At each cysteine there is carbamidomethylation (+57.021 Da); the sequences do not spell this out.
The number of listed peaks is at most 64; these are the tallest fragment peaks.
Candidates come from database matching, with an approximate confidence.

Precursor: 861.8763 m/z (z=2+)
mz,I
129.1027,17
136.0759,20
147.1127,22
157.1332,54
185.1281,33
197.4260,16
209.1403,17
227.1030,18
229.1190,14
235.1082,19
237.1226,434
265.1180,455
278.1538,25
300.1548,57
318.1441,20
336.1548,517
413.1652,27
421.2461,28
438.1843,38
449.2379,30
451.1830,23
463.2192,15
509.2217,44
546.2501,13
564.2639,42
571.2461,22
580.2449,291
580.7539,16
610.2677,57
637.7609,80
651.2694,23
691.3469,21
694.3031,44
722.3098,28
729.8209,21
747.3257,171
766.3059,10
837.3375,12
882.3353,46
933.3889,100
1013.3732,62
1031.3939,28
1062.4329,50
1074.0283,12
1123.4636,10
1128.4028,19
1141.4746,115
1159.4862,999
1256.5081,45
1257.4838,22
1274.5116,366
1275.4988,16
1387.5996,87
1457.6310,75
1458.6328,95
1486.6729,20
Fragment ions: 147.1127 is y1 +K, 278.1538 is y2 +M, 438.1843 is y3 +C, 509.2217 is y4 +A, 610.2677 is y5 +T, 747.3257 is y6 +H, 933.3889 is y8 +AD, 1062.4329 is y9 +E, 1159.4862 is y10 +P, 580.2449 is y10++, 1274.5116 is y11 +D, 637.7609 is y11++, 1387.5996 is y12 +I, 694.3031 is y12++, 1458.6328 is y13 +A, 729.8209 is y13++, 265.1180 is b2 +TY, 336.1548 is b3 +A, 449.2379 is b4 +I, 564.2639 is b5 +D, 129.1027 is y1-H2O, 1141.4746 is y10-H2O, 571.2461 is y10-H2O++, 1256.5081 is y11-H2O, 1257.4838 is y11-NH3, 318.1441 is b3-H2O, 546.2501 is b5-H2O, 237.1226 is a2, 421.2461 is a4, 157.1332 is int AI-CO, 185.1281 is int AI, 227.1030 is int PE, 229.1190 is int ID, 235.1082 is int YA, 300.1548 is int AID, 413.1652 is int DPEA, 463.2192 is int YAID, 651.2694 is int PEADHT, 136.0759 is immonium Y
Peptide: TYAIDPEADHTACMK 0.99
Modifications: only the fixed ones; Chemical formula: C72H111N19O26S2; Theoretical neutral mass: 1721.7389 Da; Intensity explained: 91%; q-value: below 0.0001; From protein: 1,3-beta-glucanosyltransferase (SMACR_05105, A0A8S8ZMX4); Taxon: Sordaria macrospora

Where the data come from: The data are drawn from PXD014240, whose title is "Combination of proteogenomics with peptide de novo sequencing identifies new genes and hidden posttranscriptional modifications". Taxon: Sordaria macrospora. Experimental condition: strain: R19027 (wild type); genotype: wild type; genome: PRJNA391581; material: mycelium; time: 7 days; medium: BMM liquid medium; method: trypsin digestion, pH 8. Protease for the digest: trypsin.